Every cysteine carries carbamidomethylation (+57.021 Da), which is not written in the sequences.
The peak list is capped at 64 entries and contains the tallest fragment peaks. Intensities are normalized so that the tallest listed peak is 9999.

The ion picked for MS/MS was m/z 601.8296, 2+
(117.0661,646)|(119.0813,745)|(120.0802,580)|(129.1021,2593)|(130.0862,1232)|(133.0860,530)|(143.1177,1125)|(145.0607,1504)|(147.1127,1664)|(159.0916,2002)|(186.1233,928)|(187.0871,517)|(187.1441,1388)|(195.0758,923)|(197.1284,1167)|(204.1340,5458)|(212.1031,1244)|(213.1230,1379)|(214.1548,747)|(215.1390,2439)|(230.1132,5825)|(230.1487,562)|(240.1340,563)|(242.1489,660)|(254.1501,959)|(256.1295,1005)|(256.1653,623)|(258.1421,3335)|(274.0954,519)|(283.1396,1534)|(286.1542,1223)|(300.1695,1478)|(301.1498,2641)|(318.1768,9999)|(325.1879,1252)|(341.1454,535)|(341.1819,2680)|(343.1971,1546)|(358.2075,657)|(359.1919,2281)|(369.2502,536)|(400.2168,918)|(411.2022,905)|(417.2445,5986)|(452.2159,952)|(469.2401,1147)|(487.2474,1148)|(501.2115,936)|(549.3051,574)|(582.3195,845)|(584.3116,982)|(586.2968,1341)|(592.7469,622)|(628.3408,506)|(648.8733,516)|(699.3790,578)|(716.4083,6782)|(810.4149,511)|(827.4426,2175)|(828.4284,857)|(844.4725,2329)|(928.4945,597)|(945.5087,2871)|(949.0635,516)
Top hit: SGLTQLWVNGK
Conf.: 99%
Formula: C54H87N15O16
Calculated monoisotopic mass: 1201.6455 Da
Intensity explained: 81%
Cleavages seen: 8 of 10
Matched peaks:
117.0661,a2
129.1021,y1-H2O
130.0862,y1-NH3
145.0607,b2
147.1127,y1
159.0916,W immonium
186.1233,y2-H2O
187.1441,LT-CO internal
197.1284,LT-H2O internal
204.1340,y2
212.1031,TQ-H2O internal
214.1548,QL-CO internal
215.1390,LT internal
230.1132,TQ internal
230.1487,a3
240.1340,b3-H2O
242.1489,QL internal
258.1421,b3
286.1542,WV internal
300.1695,LW internal
301.1498,y3-NH3
318.1768,y3
325.1879,LTQ-H2O internal
341.1819,b4-H2O
343.1971,LTQ internal
359.1919,b4
400.2168,y4-NH3
417.2445,y4
469.2401,b5-H2O
487.2474,b5
549.3051,y10-H2O^2
582.3195,b6-H2O
586.2968,y5-NH3
699.3790,y6-NH3
716.4083,y6
827.4426,y7-NH3
844.4725,y7
928.4945,y8-NH3
945.5087,y8

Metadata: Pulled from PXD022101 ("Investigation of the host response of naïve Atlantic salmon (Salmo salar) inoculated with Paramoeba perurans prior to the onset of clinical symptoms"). Organism of origin: Salmo salar. The peptides result from digestion with trypsin. Acquired on Q Exactive with HCD.